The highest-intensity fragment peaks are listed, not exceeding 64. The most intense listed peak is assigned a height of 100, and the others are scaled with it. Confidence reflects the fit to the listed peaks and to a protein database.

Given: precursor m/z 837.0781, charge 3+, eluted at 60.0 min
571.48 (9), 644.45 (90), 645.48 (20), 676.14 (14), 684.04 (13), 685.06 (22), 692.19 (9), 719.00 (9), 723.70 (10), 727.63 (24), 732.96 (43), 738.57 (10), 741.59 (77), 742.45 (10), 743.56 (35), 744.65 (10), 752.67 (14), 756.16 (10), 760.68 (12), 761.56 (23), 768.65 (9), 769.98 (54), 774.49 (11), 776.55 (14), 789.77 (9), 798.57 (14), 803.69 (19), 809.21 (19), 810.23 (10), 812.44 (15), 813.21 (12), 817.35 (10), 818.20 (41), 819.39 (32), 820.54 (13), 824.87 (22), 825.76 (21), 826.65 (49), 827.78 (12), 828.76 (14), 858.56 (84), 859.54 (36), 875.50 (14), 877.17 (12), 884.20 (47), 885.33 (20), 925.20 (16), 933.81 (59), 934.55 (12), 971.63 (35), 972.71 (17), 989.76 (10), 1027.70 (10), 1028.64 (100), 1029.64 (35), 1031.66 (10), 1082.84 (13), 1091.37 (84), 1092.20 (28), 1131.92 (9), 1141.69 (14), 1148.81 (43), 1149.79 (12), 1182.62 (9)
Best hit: VNDPANEHTFNELGIDVPIDATK, 0.99
Mods: none | Calculated mass: 2508.2132 Da | Precursor error: -0.3 ppm | Bonds covered: 8 of 22 | Residues whose order the peaks leave open: V1-N2, P4-E12, P18-K23
Ion assignments: 571.48 y11²⁺, 644.45 y6, 645.48 y6 isotope, 685.06 b12²⁺, 741.59 b13²⁺, 743.56 y7, 744.65 y7 isotope, 769.98 b14²⁺, 826.65 b15²⁺, 858.56 y8, 859.54 y8 isotope, 884.20 b16²⁺, 933.81 b17²⁺, 971.63 y9, 972.71 y9 isotope, 1028.64 y10, 1029.64 y10 isotope, 1091.37 y20²⁺, 1141.69 y11, 1148.81 y21²⁺

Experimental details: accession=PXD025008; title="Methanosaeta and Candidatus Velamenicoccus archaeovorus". Cleaved with trypsin. Acquisition: CID on LTQ Orbitrap Velos. Expect fragment mass errors of up to 0.5 m/z.